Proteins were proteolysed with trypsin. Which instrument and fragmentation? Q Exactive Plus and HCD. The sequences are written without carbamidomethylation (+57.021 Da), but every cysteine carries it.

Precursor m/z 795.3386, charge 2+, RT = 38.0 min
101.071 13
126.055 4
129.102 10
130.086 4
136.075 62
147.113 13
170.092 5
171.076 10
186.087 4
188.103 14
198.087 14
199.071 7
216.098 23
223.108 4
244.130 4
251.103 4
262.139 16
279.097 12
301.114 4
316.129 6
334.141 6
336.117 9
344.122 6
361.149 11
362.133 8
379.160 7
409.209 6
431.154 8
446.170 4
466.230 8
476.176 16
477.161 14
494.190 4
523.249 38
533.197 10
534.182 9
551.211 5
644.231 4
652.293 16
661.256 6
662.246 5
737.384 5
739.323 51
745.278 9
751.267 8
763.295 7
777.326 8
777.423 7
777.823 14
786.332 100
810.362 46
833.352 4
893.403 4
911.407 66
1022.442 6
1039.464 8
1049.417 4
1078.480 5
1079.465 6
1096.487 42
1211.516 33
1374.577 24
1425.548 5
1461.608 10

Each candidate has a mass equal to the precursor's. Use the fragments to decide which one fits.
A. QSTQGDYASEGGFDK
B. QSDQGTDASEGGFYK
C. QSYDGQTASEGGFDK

Best fit: C

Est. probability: 0.99
Marked peaks:
101.07  a1
129.10  y1-H2O
130.09  y1-NH3
136.08  Y immonium
147.11  y1
186.09  int. GQ
188.10  a2
198.09  b2-H2O
199.07  b2-NH3
216.10  b2
223.11  int. SY-CO
244.13  y2-H2O
251.10  int. SY
262.14  y2
279.10  int. YD
301.11  int. DGQ
336.12  int. YDG
361.15  b3-H2O
362.13  b3-NH3
379.16  b3
409.21  y3
466.23  y4
476.18  b4-H2O
477.16  b4-NH3
494.19  b4
523.25  y5
533.20  b5-H2O
534.18  b5-NH3
551.21  b5
652.29  y6
661.26  b6-H2O
662.25  b6-NH3
739.32  y7
763.30  b7-NH3
786.33  precursor-H2O++
810.36  y8
893.40  y9-H2O
911.41  y9
1022.44  y10-NH3
1039.46  y10
1049.42  b10-H2O
1078.48  y11-H2O
1079.47  y11-NH3
1096.49  y11
1211.52  y12
1374.58  y13
1425.55  b14-H2O
1461.61  y14